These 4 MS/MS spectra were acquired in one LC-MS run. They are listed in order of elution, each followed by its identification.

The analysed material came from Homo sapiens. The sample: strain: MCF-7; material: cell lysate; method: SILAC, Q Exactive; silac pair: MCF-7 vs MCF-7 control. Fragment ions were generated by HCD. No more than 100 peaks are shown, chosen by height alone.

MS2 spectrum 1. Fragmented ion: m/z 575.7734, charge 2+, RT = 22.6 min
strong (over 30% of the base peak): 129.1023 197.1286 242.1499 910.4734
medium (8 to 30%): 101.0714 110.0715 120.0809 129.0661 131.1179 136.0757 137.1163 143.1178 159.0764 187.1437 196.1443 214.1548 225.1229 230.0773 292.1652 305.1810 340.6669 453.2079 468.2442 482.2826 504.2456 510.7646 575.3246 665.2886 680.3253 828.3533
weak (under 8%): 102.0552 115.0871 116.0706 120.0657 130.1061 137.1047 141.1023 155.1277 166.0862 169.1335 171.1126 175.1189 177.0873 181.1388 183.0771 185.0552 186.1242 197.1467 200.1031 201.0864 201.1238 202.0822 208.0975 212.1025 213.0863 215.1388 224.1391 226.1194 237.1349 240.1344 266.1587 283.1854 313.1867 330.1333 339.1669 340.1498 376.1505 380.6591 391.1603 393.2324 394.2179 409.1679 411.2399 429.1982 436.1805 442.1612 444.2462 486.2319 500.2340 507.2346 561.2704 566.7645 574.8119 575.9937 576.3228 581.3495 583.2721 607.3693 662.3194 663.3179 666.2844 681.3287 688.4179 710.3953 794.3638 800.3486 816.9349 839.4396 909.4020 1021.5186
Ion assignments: y1 = 120.0657; y2 = 177.0873; y3 = 305.1810; y4 = 468.2442; y5 = 583.2721; y6 = 680.3253; y6++ = 340.6669; y7 = 794.3638; y8 = 909.4020; b2 = 242.1499; y1-H2O = 102.0552; y2-H2O = 159.0764; y6-H2O = 662.3194; b2-H2O = 224.1391; b2-NH3 = 225.1229; b3-H2O = 339.1669; b3-NH3 = 340.1498; b4-H2O = 453.2079; b6-H2O = 665.2886; b7-H2O = 828.3533; b9-H2O++ = 507.2346; a1 = 101.0714; a2 = 214.1548; p-H2O++ = 566.7645; PDY internal = 376.1505; PDYK internal = 504.2456; PDYKG internal = 561.2704; Y immonium = 136.0757; y6-H2O iso1 = 663.3179; y6 iso1 = 681.3287
Putative peptide: QIDNPDYKGT (confidence 0.99)
Cleavages seen: 8 of 9
Order not fixed by the main ion series: Q1-I2

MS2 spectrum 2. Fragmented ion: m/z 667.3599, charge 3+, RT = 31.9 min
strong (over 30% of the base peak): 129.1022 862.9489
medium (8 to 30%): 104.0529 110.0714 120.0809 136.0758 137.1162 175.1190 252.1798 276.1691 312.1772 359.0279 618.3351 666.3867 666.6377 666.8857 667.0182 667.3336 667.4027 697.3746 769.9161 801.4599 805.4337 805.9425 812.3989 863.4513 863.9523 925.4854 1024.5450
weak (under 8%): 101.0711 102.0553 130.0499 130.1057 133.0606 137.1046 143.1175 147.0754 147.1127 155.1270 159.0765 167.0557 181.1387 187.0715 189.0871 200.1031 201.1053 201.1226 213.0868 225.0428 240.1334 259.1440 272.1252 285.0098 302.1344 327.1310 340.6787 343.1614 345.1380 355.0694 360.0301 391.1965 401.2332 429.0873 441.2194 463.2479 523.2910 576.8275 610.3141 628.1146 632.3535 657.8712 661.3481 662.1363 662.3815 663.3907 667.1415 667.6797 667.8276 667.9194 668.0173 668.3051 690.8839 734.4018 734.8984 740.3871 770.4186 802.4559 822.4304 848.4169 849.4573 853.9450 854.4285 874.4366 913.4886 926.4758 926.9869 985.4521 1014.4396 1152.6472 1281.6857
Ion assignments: y1 = 175.1190; y2 = 312.1772; y3 = 441.2194; y5 = 697.3746; y6 = 812.3989; y7 = 925.4854; y7++ = 463.2479; y8 = 1024.5450; y9 = 1152.6472; y9++ = 576.8275; y10 = 1281.6857; y11++ = 690.8839; y12++ = 734.4018; y13++ = 769.9161; y14++ = 805.4337; y15++ = 862.9489; y16+++ = 618.3351; b2 = 276.1691; b3 = 391.1965; b8 = 848.4169; y5-NH3++ = 340.6787; y15-H2O++ = 853.9450; y15-NH3++ = 854.4285; b2-NH3 = 259.1440; p-H2O+++ = 661.3481; DAAS internal = 345.1380; Q immonium = 101.0711; E immonium = 102.0553; H immonium = 110.0714; F immonium = 120.0809; y12++ iso1 = 734.8984; y13++ iso1 = 770.4186; y14++ iso1 = 805.9425; y15++ iso1 = 863.4513; y15++ iso2 = 863.9523
Putative peptide: FKDAASVEKVLDQKEHR (confidence 0.99)
Cleavages seen: 15 of 16
Order not fixed by the main ion series: Q13-K14

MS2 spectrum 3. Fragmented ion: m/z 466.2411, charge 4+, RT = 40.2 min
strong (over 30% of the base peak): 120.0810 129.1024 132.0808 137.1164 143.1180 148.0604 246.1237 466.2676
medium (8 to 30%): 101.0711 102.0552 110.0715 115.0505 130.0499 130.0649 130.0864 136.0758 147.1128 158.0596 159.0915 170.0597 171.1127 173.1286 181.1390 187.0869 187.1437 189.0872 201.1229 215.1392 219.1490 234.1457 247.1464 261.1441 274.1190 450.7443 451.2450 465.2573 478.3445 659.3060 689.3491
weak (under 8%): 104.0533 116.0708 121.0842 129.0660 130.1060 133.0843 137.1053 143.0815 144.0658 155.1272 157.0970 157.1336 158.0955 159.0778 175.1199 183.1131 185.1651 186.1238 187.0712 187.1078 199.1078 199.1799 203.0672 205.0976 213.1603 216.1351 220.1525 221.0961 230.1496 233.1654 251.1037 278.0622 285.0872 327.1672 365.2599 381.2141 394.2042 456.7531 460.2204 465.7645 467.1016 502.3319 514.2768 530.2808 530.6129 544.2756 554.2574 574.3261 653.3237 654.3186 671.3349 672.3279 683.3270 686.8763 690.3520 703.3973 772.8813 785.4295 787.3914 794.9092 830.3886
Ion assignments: y1 = 147.1128; y2 = 234.1457; y3 = 381.2141; y4 = 544.2756; y5 = 659.3060; y6 = 787.3914; y6++ = 394.2042; y7++ = 450.7443; y11++ = 686.8763; y13++ = 794.9092; y13+++ = 530.2808; b2 = 274.1190; y1-H2O = 129.1024; y1-NH3 = 130.0864; y2-H2O = 216.1351; b7-NH3 = 830.3886; a2 = 246.1237; KDYF internal = 554.2574; F immonium = 120.0810; Y immonium = 136.0758; W immonium = 159.0915; F immonium iso1 = 121.0842; y7++ iso1 = 451.2450; y13+++ iso1 = 530.6129
Putative peptide: SWDTTKKDLKDYFSK (confidence 0.99)
Cleavages seen: 9 of 14
Order not fixed by the main ion series: S1-W2, D3-T4, T5-D8

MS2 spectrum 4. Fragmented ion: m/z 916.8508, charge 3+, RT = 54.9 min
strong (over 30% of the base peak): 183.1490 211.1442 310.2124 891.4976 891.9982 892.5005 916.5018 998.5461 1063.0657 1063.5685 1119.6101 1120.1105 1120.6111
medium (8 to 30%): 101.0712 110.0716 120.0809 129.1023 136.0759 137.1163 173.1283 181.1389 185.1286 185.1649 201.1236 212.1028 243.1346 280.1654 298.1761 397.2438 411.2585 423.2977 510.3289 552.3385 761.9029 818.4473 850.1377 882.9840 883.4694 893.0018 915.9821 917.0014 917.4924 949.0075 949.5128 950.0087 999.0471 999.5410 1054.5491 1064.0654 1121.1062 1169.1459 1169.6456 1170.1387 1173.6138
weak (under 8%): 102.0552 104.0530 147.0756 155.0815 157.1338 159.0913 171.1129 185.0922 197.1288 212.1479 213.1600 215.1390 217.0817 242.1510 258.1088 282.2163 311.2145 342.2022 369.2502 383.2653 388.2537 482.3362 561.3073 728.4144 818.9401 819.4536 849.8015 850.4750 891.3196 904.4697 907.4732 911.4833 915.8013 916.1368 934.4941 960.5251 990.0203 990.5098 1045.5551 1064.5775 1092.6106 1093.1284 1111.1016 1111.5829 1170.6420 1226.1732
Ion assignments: y3 = 388.2537; y15++ = 891.4976; y16++ = 949.0075; y17++ = 998.5461; y18++ = 1063.0657; y19++ = 1119.6101; y20++ = 1169.1459; b2 = 201.1236; b3 = 298.1761; b4 = 411.2585; b5 = 510.3289; y1-H2O = 129.1023; y15-NH3++ = 882.9840; y18-NH3++ = 1054.5491; y19-NH3++ = 1111.1016; b3-H2O = 280.1654; a2 = 173.1283; a4 = 383.2653; a5 = 482.3362; PLV internal = 310.2124; VLE internal = 342.2022; SPLV internal = 397.2438; PLVL internal = 423.2977; PLVLE internal = 552.3385; Q immonium = 101.0712; E immonium = 102.0552; PLV internal iso1 = 311.2145; y15++ iso1 = 891.9982; y15++ iso2 = 892.5005; y15++ iso3 = 893.0018; y16++ iso1 = 949.5128; y16++ iso2 = 950.0087; y17++ iso1 = 999.0471; y17++ iso2 = 999.5410; y18++ iso1 = 1063.5685; y18++ iso2 = 1064.0654; y19++ iso1 = 1120.1105; y19++ iso2 = 1120.6111; y19++ iso3 = 1121.1062; y20++ iso1 = 1169.6456; y20++ iso2 = 1170.1387; y20++ iso3 = 1170.6420
Putative peptide: LSPLVLEVDPNIQAVRTQEKEQIK isolated at M+1 (confidence 0.90)
Cleavages seen: 9 of 23
Order not fixed by the main ion series: L1-S2, P10-E21, Q22-K24